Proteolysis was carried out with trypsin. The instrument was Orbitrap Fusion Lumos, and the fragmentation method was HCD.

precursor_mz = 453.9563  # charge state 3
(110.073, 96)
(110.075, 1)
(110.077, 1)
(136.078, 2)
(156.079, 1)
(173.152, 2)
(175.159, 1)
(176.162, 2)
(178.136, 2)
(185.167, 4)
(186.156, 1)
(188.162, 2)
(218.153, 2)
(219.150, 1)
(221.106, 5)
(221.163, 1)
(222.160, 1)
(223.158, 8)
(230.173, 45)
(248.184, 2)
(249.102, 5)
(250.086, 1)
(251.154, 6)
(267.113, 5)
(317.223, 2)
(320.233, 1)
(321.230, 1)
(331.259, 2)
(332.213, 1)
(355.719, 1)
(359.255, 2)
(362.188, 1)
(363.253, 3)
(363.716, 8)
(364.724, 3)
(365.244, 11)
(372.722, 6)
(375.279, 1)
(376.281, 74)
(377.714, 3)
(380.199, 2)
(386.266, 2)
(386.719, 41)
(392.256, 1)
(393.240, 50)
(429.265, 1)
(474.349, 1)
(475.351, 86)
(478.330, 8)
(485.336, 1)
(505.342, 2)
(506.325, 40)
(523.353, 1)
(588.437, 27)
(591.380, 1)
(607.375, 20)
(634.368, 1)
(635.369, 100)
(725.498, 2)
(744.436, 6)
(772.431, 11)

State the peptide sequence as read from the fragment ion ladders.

Given a precursor m/z of 453.9563 and a charge of 3+, the neutral mass equals 1358.847 Da.

y ions read from the C-terminal end; the starting point is water plus a proton (19.018):
y1 376.281: +357.263 = K(+229.16)
y2 475.351: +99.070 = V
y3 588.437: +113.086 = L/I
y4 725.498: +137.061 = H
Last y ion to whole peptide (MH+): 634.36 = an unresolved gap

b series, reading in from the N-terminus, initial value a proton (1.007):
b1 393.240: +392.233 = Y with the terminal +229.16
b2 506.325: +113.085 = L/I
b3 635.369: +129.044 = E
b4 772.431: +137.062 = H
What is left from the last b ion to MH+ less water: 569.41 = an unresolved gap

Matched peptide: [TMT6plex]-YLEHLVK[TMT6plex]. Calculated mass: 1358.833 Da. The steps do not tell L from I, so the letters chosen there are not shown by the ladders.

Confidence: almost certain, 99%
Assignments: imm(H) 110.073, imm(Y) 136.078, internal HL-CO 223.158, cleaved tag 230.173, internal EH-H2O 249.102, internal HL 251.154, internal EH 267.113, y1-NH3+ 359.255, internal LEH-H2O 362.188, y4++ 363.253, a1+ 365.244, y1+ 376.281, b4-H2O++ 377.714, internal LEH 380.199, b4++ 386.719, b1+ 393.240, y2+ 475.351, a2+ 478.330, b2+ 506.325, y3+ 588.437, a3+ 607.375, b3+ 635.369, y4+ 725.498, a4+ 744.436, b4+ 772.431